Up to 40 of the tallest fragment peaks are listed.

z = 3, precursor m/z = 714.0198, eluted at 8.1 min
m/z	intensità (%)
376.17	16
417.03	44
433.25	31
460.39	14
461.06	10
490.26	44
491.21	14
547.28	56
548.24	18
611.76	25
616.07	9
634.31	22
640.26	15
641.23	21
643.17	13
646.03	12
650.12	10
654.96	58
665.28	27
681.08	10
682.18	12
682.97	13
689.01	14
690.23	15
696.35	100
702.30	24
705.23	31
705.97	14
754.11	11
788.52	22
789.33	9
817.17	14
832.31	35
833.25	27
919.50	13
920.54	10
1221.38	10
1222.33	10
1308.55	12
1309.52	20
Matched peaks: [(376.17, "y1"), (433.25, "y2"), (490.26, "y3"), (547.28, "y4"), (634.31, "y5"), (832.31, "y7"), (919.50, "y8"), (460.39, "y8++"), (1221.38, "b9"), (611.76, "b9++"), (1308.55, "b10"), (654.96, "b10++"), (754.11, "b12++"), (788.52, "b13-H2O++"), (417.03, "y7++ or a2"), (491.21, "y3 iso1"), (548.24, "y4 iso1")]
Candidate: (+229.16)-SQSSDTEQ(+0.98)QSPTSGGGK(+229.16)
Conf.: 35%
Other possibilities: (+229.16)-SQSSDTEQQ(+0.98)SPTSGGGK(+229.16) (prob. 30%); (+229.16)-SQ(+0.98)SSDTEQQSPTSGGGK(+229.16) (prob. 20%)
From protein: Eukaryotic translation initiation factor 4B (EIF4B, P23588) | Protein positions: 495-511 | Protein's organism: Homo sapiens

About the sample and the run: The material is from Homo sapiens. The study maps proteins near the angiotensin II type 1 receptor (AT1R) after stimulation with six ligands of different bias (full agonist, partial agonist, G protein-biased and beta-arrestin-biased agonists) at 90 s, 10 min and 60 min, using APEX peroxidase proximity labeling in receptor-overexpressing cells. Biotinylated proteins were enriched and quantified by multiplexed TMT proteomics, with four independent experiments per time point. Proteolytic enzyme: trypsin. Fragmentation method: CID. MS2 resolution: low (0.5 m/z tolerance).